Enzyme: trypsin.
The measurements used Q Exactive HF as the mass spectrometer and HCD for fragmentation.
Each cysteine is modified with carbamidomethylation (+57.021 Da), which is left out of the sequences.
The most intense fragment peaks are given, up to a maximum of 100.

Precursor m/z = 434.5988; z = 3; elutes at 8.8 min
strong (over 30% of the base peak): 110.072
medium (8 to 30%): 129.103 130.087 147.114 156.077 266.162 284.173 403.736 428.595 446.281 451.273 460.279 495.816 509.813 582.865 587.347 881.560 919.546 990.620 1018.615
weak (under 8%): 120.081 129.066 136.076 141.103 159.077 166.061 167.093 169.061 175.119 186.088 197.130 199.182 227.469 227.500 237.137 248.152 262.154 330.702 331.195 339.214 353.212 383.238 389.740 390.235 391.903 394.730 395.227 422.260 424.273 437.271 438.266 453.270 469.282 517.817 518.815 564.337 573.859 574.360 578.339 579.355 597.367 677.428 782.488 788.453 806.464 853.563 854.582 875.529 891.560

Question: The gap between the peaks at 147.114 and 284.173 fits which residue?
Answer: Difference 137.059, in line with histidine (H) (residue mass 137.059).

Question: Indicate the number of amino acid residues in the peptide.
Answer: It has 11 residues.

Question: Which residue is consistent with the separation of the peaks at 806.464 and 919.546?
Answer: The observed gap, 113.082, agrees with the residue mass of leucine or isoleucine (L/I), 113.084.

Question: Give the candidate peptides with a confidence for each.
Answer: HKRPSVTLVHK, probability 99%

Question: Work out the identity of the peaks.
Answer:
147.114 → y1
284.173 → y2
383.238 → y3
597.367 → y5
518.815 → y9^2
582.865 → y10^2
266.162 → b2
422.260 → b3
353.212 → b6^2
806.464 → b7
403.736 → b7^2
919.546 → b8
460.279 → b8^2
1018.615 → b9
509.813 → b9^2
578.339 → b10^2
129.103 → y1-H2O
130.087 → y1-NH3
579.355 → y5-H2O
573.859 → y10-H2O^2
248.152 → b2-H2O
788.453 → b7-H2O
394.730 → b7-H2O^2
395.227 → b7-NH3^2
451.273 → b8-H2O^2
990.620 → a9
428.595 → p-H2O^3
110.072 → H immonium
574.360 → y10-H2O^2 iso1

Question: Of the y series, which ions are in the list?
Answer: y1, y2, y3, y5, y9 and y10.

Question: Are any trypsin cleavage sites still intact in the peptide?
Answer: 1: after K2.